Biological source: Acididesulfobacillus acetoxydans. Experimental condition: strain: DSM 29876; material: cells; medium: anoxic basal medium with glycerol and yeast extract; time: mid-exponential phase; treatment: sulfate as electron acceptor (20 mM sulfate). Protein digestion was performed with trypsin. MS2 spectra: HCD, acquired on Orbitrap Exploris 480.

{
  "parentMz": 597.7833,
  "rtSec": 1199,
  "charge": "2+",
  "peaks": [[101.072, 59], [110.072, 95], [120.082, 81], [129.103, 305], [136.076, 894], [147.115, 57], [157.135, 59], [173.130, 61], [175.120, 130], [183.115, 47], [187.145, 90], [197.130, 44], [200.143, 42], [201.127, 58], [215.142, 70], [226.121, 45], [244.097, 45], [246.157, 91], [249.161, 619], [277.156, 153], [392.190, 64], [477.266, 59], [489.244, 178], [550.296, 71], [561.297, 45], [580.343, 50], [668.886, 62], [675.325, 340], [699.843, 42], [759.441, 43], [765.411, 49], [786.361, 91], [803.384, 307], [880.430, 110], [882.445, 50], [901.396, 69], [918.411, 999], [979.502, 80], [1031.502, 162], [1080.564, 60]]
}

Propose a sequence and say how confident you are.
#1 YLDQWNEAR, almost certain, 99%

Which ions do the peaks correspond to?
y7 = 918.41; Imm-Y = 136.08; a2 = 249.16; y5 = 675.33; y6 = 803.38; y4 = 489.24; y8 = 1031.50; b2 = 277.16; y1 = 175.12; y2 = 246.16; y6-NH3 = 786.36; Imm-Q = 101.07

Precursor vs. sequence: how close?
Compared with the calculated m/z (597.7805), the error amounts to +4.6 ppm.